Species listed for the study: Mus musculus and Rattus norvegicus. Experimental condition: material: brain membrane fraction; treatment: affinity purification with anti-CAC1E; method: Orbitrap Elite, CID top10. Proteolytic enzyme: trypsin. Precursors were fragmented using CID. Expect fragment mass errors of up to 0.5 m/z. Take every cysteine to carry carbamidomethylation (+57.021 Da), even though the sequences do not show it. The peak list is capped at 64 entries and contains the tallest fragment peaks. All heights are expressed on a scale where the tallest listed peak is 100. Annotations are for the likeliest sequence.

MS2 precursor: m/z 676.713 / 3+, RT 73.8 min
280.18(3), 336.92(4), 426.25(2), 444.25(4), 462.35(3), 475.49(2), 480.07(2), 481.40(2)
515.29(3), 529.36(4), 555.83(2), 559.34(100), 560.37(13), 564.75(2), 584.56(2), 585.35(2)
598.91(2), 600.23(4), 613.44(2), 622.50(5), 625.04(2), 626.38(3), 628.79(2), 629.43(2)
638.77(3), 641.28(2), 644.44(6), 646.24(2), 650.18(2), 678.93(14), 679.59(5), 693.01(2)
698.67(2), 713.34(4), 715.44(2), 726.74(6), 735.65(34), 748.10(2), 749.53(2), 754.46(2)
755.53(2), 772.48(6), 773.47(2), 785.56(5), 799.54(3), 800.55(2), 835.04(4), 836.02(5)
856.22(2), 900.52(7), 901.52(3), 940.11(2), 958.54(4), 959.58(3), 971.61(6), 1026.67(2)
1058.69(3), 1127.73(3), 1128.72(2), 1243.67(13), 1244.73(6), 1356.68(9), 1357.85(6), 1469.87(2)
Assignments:
* 462.35 = y4
* 559.34 = y5 +P
* 280.18 = y5 2+
* 336.92 = y6 2+ +L
* 785.56 = y7 +I
* 900.52 = y8 +D
* 971.61 = y9 +A
* 749.53 = y13 2+
* 644.44 = b7
* 772.48 = b8 +Q
* 958.54 = b9 +W
* 529.36 = b10 2+ +V
* 564.75 = b11 2+ +A
* 1243.67 = b12 +D
* 622.50 = b12 2+
* 1356.68 = b13 +I
* 678.93 = b13 2+
* 1469.87 = b14 +L
* 735.65 = b14 2+
* 426.25 = b5-H2O
* 626.38 = b7-H2O
* 754.46 = b8-H2O
* 613.44 = b12-H2O 2+
* 560.37 = y5 isotope
* 773.47 = b8 isotope
* 901.52 = y8 isotope
* 959.58 = b9 isotope
* 1244.73 = b12 isotope
* 1357.85 = b13 isotope
Peptide: ASALTSLQWVADILPSSIR
Probability: 99%
Elemental formula: C91H150N24O28
Cleavages seen: 10 of 18
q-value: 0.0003
Order not shown by the fragments: A1-S6, S16-R19